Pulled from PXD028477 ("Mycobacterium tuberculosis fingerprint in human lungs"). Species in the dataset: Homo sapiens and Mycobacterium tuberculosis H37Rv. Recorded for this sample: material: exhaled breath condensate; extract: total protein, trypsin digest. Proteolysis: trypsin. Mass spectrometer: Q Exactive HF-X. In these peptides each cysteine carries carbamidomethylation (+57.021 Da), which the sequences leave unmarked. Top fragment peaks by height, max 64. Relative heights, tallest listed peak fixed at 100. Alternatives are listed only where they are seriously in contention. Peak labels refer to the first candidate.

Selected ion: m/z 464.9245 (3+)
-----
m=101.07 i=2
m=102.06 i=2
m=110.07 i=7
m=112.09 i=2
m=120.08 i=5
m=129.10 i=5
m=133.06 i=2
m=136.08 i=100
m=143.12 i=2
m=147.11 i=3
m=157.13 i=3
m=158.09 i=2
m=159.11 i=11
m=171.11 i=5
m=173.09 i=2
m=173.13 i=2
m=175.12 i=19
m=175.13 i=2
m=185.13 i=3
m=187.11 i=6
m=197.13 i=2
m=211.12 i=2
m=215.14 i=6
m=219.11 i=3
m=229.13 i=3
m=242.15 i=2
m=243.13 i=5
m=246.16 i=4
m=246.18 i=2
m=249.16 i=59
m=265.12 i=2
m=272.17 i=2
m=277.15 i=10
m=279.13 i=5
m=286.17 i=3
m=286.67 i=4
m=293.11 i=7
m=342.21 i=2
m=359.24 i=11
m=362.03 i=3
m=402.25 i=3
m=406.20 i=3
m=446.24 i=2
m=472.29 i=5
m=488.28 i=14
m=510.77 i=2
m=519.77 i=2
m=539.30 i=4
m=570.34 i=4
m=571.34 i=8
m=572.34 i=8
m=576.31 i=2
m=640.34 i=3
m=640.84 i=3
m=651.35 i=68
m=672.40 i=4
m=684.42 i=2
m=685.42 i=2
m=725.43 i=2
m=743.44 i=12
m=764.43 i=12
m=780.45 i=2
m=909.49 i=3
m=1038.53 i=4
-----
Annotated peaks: y1 (175.12), y3 (402.25), y4 (539.30), y6 (780.45), y7 (909.49), y8 (1038.53), y8(2+) (519.77), y9(2+) (576.31), y11(2+) (640.34), b2 (171.11), b3 (242.15), y1-17 (158.09), y7-18(2+) (446.24), y8-18(2+) (510.77), a2 (143.12), imm Q (101.07), imm E (102.06), imm H (110.07), imm R-17 (112.09), y11(2+) 13C (640.84)
Putative peptide: IGALEEQLHQVR (high, 90%)
Molecular formula: C60H101N19O19
Calculated mass: 1391.7521 Da
Mass error: -0.3 ppm
Share of listed intensity explained: 15%
Cleavages seen: 9 of 11
Observed mass: 1391.752 Da
Specificity: one end was not made by the enzyme
Order taken from the database: Q7-L8, Q10-V11